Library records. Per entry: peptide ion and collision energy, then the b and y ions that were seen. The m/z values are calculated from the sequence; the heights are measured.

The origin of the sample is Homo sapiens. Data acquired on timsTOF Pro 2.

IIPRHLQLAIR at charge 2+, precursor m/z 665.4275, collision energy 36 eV
(227.175, 702) = b(2)
(359.240, 999) = y(3)
(472.324, 384) = y(4)
(480.329, 274) = b(4)
(600.383, 241) = y(5)
(713.467, 274) = y(6)
(730.472, 110) = b(6)
(850.526, 252) = y(7)
(858.531, 758) = b(7)
(971.615, 252) = b(8)
(1042.652, 362) = b(9)
(1155.736, 241) = b(10)

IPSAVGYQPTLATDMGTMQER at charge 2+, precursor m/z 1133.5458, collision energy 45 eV
(298.176, 579) = b(3)
(369.213, 617) = b(4)
(432.220, 123) = y(3)
(468.282, 567) = b(5)
(525.303, 999) = b(6)
(563.261, 506) = y(4)
(688.366, 900) = b(7)
(721.330, 542) = y(6)
(816.425, 506) = b(8)
(852.370, 530) = y(7)
(913.478, 308) = b(9)
(967.397, 469) = y(8)
(1014.525, 530) = b(10)
(1068.445, 345) = y(9)
(1127.609, 382) = b(11)
(1139.482, 247) = y(10)
(1252.566, 259) = y(11)
(1299.694, 493) = b(13)
(1353.614, 123) = y(12)
(1414.721, 123) = b(14)
(1450.667, 370) = y(13)
(1578.725, 136) = y(14)

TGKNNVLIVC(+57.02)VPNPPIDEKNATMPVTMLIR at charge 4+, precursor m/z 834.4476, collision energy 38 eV
(364.208, 129) = b(7)++
(415.252, 514) = y(7)++
(420.751, 752) = b(8)++
(470.285, 663) = b(9)++
(532.328, 99) = y(4)
(550.300, 999) = b(10)++
(614.326, 415) = b(6)
(633.375, 554) = y(5)
(727.410, 603) = b(7)
(829.496, 514) = y(7)
(840.494, 119) = b(8)
(866.460, 396) = y(15)++
(914.987, 218) = y(16)++
(939.562, 99) = b(9)
(960.537, 218) = y(8)
(963.513, 564) = y(17)++
(1020.534, 218) = y(18)++
(1061.585, 237) = y(9)
(1069.061, 594) = y(19)++
(1099.593, 594) = b(10)
(1118.595, 109) = y(20)++
(1132.622, 544) = y(10)
(1137.599, 129) = b(21)++
(1198.661, 415) = b(11)
(1503.802, 99) = y(13)

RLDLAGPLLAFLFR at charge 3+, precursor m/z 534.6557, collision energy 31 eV
(322.187, 184) = y(2)
(385.219, 352) = b(3)
(435.271, 384) = y(3)
(498.303, 304) = b(4)
(569.341, 272) = b(5)
(582.340, 607) = y(4)
(626.362, 567) = b(6)
(653.377, 999) = y(5)
(766.461, 336) = y(6)
(836.499, 320) = b(8)
(879.545, 80) = y(7)

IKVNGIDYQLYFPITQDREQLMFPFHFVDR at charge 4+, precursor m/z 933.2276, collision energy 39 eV
(290.146, 171) = y(2)
(337.174, 999) = y(5)++
(389.214, 500) = y(3)
(452.250, 614) = b(8)++
(459.235, 328) = y(7)++
(516.280, 342) = b(9)++
(532.769, 514) = y(8)++
(536.283, 171) = y(4)
(572.822, 571) = b(10)++
(625.403, 585) = b(6)
(654.353, 771) = b(11)++
(673.342, 557) = y(5)
(740.430, 500) = b(7)
(776.414, 385) = b(13)++
(861.433, 500) = y(13)++
(903.493, 300) = b(8)
(917.463, 342) = y(7)
(1031.552, 328) = b(9)
(1033.499, 157) = y(16)++
(1064.531, 699) = y(8)
(1083.073, 385) = b(18)++
(1138.568, 671) = y(18)++
(1144.636, 328) = b(10)
(1195.572, 143) = y(9)
(1211.624, 328) = b(20)++
(1212.102, 557) = y(19)++
(1268.166, 671) = b(21)++
(1293.634, 143) = y(20)++
(1307.699, 143) = b(11)
(1407.220, 542) = b(23)++
(1414.205, 585) = y(22)++
(1454.768, 143) = b(12)
(1495.737, 185) = y(23)++

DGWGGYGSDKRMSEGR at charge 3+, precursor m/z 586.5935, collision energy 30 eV
(416.156, 252) = b(4)
(432.229, 999) = y(7)++
(489.743, 576) = y(8)++
(561.770, 576) = y(10)++
(579.255, 333) = y(5)
(636.241, 207) = b(6)
(643.301, 261) = y(11)++
(671.812, 216) = y(12)++
(700.323, 603) = y(13)++